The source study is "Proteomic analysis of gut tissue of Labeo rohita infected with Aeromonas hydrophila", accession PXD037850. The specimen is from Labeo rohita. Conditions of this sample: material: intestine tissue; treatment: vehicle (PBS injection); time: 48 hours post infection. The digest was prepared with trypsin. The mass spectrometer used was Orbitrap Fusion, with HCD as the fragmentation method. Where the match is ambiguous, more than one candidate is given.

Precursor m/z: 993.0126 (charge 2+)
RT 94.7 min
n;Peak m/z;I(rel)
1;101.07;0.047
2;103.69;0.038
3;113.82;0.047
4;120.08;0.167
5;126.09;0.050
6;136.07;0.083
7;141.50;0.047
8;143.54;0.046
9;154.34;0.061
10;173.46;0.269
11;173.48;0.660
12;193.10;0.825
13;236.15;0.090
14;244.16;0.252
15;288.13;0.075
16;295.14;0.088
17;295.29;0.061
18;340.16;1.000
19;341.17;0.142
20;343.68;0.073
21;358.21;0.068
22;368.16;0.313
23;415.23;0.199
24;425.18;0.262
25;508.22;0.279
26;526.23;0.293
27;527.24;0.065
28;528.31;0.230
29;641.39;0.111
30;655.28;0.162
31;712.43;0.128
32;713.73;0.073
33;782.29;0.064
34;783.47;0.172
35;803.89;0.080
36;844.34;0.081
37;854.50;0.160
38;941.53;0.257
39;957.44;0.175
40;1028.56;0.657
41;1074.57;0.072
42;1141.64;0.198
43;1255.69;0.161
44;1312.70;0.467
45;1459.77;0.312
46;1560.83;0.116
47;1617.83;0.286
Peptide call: (+57.02)-YFGTFGNLSSAAAILGNPK, probability 65%
Fragment ions:
340.16,a_2
193.10,a_1
1028.56,y_11
1312.70,y_14
368.16,b_2
1459.77,y_15
526.23,b_4
1617.83,y_17
508.22,b_4-H2O
425.18,b_3
941.53,y_10
244.16,y_2
528.31,y_5
415.23,y_4
1141.64,y_12
957.44,b_8
783.47,y_8
120.08,imm(F)
655.28,b_5-H2O
1255.69,y_13
854.50,y_9
712.43,y_7
1560.83,y_16
641.39,y_6
136.07,imm(Y)